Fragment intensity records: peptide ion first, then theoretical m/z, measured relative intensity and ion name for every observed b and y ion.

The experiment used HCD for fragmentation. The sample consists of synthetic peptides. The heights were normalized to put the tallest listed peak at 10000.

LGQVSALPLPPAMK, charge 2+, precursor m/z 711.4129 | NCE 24
147.113:568 "y1"
299.171:3484 "b3"
398.240:1300 "b4"
446.243:365 "y4"
485.272:358 "b5"
543.296:3901 "y5"
556.309:1183 "b6"
669.393:2333 "b7"
753.433:10000 "y7"
866.517:2576 "y8"
879.530:792 "b9"
937.554:1996 "y9"
976.583:390 "b10"
1024.586:5405 "y10"
1123.654:1244 "y11"

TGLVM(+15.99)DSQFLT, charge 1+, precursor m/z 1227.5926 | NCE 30
159.076:812 "b2"
272.160:10000 "b3"
371.229:6113 "b4"
380.218:327 "y3"
508.277:430 "y4"
518.264:4648 "b5"
633.291:6880 "b6"
720.323:3687 "b7"
848.382:5469 "b8"
857.371:459 "y7"
956.439:232 "y8"
995.450:5010 "b9"
1108.534:961 "b10"

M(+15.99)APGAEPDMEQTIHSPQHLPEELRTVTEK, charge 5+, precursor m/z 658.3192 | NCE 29
147.113:740 "y1"
219.080:2791 "b2"
377.203:159 "y3"
401.219:170 "y10³⁺"
423.756:981 "y7²⁺"
444.191:403 "b5"
488.277:230 "y8²⁺"
552.798:138 "y9²⁺"
559.637:108 "y14³⁺"
573.234:673 "b6"
588.648:228 "y15³⁺"
601.325:3279 "y10²⁺"
634.334:778 "y16³⁺"
657.867:10000 "y11²⁺"
672.029:292 "y17³⁺"
705.711:889 "y18³⁺"
726.396:323 "y12²⁺"
748.397:817 "y19³⁺"
790.426:308 "y13²⁺"
791.412:807 "y20³⁺"
835.092:500 "y21³⁺"
838.952:823 "y14²⁺"
873.434:696 "y22³⁺"
882.468:1107 "y15²⁺"
905.785:1738 "y23³⁺"
950.997:602 "y16²⁺"
1201.642:1064 "y10"

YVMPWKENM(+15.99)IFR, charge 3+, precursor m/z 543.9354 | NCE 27
175.119:216 "y1"
263.139:4041 "b2"
322.187:206 "y2"
348.679:32 "y5²⁺"
394.180:251 "b3"
435.271:185 "y3"
477.247:407 "y7²⁺"
570.287:1434 "y8²⁺"
582.307:101 "y4"
618.813:10000 "y9²⁺"
677.312:54 "b5"
684.334:8403 "y10²⁺"
696.350:320 "y5"
733.868:611 "y11²⁺"
825.392:763 "y6"
953.487:876 "y7"
1139.567:322 "y8"
1236.619:133 "y9"

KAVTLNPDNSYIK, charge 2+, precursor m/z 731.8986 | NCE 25
147.113:2607 "y1"
200.139:1185 "b2"
260.197:2269 "y2"
299.208:2773 "b3"
400.255:1576 "b4"
510.292:405 "y4"
513.340:4216 "b5"
520.772:397 "b10²⁺"
602.304:263 "b11²⁺"
624.335:2644 "y5"
627.382:3757 "b6"
658.846:680 "b12²⁺"
667.851:263 "y12²⁺"
836.415:10000 "y7"
839.462:2299 "b8"
950.458:7368 "y8"
1040.537:927 "b10"
1063.542:3557 "y9"
1164.589:5156 "y10"
1203.600:2710 "b11"
1263.658:3186 "y11"
1316.684:2408 "b12"
1334.695:3503 "y12"

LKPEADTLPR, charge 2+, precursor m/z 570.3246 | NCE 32
175.119:112 "y1"
242.186:1454 "b2"
272.172:350 "y2"
385.256:131 "y3"
401.209:35 "y7²⁺"
449.735:6675 "y8²⁺"
468.282:37 "b4"
486.303:1089 "y4"
513.783:898 "y9²⁺"
601.330:436 "y5"
654.346:51 "b6"
672.367:1779 "y6"
801.410:953 "y7"
898.463:10000 "y8"

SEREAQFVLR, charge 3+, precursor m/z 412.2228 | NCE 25
175.119:1390 "y1"
187.095:39 "b3²⁺"
194.139:384 "y3²⁺"
217.082:673 "b2"
251.616:341 "b4²⁺"
267.674:795 "y4²⁺"
287.135:1075 "b5²⁺"
288.203:4902 "y2"
331.703:118 "y5²⁺"
351.164:1121 "b6²⁺"
373.183:334 "b3"
387.271:6680 "y3"
424.698:411 "b7²⁺"
431.743:44 "y7²⁺"
474.233:274 "b8²⁺"
502.226:1074 "b4"
509.793:1785 "y8²⁺"
534.340:10000 "y4"
573.263:3132 "b5"
574.315:518 "y9²⁺"
662.398:654 "y5"
701.321:3550 "b6"
733.436:67 "y6"
848.390:968 "b7"
947.458:50 "b8"

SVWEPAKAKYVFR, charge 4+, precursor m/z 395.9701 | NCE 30
175.119:1409 "y1"
187.108:1593 "b2"
292.663:172 "y4²⁺"
322.187:1204 "y2"
356.711:165 "y5²⁺"
360.550:851 "y9³⁺"
392.229:241 "y6²⁺"
421.256:1604 "y3"
456.277:2065 "y7²⁺"
465.591:93 "y11³⁺"
491.795:1643 "y8²⁺"
540.322:10000 "y9²⁺"
584.319:2646 "y4"
604.843:499 "y10²⁺"
697.883:107 "y11²⁺"
712.414:1315 "y5"
783.451:2035 "y6"
911.546:640 "y7"
982.583:417 "y8"
1079.636:89 "y9"

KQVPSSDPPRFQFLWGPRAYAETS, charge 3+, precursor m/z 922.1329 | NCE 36
106.050:86 "y1"
207.098:142 "y2"
257.161:653 "b2"
356.229:1973 "b3"
453.282:29 "b4"
627.346:47 "b6"
742.373:540 "b7"
814.433:44 "b14²⁺"
894.432:152 "y8"
907.473:39 "b15²⁺"
914.960:200 "y15²⁺"
951.453:272 "y9"
963.487:135 "y16²⁺"
1012.013:10000 "y17²⁺"
1137.532:183 "y10"
1156.558:112 "y20²⁺"
1205.085:1381 "y21²⁺"
1250.616:80 "y11"
1254.619:359 "y22²⁺"
1318.648:102 "y23²⁺"

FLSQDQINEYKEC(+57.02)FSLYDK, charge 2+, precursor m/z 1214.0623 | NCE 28
147.113:1047 "y1"
261.160:2534 "b2"
262.140:4255 "y2"
348.192:855 "b3"
425.203:8364 "y3"
476.250:665 "b4"
538.287:3254 "y4"
591.277:4275 "b5"
625.319:6221 "y5"
719.336:2125 "b6"
772.388:2673 "y6"
832.420:3750 "b7"
918.927:4219 "y14²⁺"
932.418:3972 "y7"
946.463:1051 "b8"
976.441:2722 "y15²⁺"
1040.470:2771 "y16²⁺"
1061.461:5952 "y8"
1075.505:4158 "b9"
1083.986:10000 "y17²⁺"
1141.010:4668 "b18²⁺"
1189.556:3940 "y9"
1352.619:4136 "y10"
1481.662:894 "y11"
1495.706:756 "b12"
1595.705:3892 "y12"